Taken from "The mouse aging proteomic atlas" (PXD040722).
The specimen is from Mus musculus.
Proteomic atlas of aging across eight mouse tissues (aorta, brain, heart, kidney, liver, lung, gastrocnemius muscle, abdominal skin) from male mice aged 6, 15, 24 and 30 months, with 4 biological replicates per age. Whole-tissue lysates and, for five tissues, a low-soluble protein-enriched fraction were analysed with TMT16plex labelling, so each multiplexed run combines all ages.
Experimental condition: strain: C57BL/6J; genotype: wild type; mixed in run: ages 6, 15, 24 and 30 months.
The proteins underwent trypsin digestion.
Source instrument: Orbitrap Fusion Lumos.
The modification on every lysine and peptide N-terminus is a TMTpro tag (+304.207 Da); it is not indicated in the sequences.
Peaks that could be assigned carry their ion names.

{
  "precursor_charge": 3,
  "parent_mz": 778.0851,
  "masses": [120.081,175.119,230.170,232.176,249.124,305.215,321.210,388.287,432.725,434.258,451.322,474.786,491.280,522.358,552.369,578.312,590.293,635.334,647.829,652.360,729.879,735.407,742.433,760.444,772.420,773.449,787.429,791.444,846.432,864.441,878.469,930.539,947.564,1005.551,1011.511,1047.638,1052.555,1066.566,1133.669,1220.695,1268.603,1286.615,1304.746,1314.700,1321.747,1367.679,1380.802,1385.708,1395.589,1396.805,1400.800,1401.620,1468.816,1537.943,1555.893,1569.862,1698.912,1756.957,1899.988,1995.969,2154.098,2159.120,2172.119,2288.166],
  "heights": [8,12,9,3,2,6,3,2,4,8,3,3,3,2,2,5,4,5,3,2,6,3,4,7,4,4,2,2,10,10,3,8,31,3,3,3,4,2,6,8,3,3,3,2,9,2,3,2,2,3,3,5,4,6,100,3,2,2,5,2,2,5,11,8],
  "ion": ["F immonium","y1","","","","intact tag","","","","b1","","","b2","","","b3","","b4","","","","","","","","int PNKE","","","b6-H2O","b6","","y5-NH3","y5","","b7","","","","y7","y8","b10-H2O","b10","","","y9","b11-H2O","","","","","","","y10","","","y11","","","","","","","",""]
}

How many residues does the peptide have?
It contains 16 residues.

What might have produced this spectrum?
{"EGSGQTFTSSVPNKER": 0.99}

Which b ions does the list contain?
b1, b2, b3, b4, b6, b7 and b10.

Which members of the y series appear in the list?
y1, y5, y7, y8, y9, y10 and y11.

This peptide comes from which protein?
DnaJ homolog subfamily C member 12 (Dnajc12, Q9R022), residues 114 to 129 (other genes whose proteins hold it: 1).

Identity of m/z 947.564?
The peak at m/z 947.564 comes from y5, that is, the last 5 residues (PNKER), charge 1+.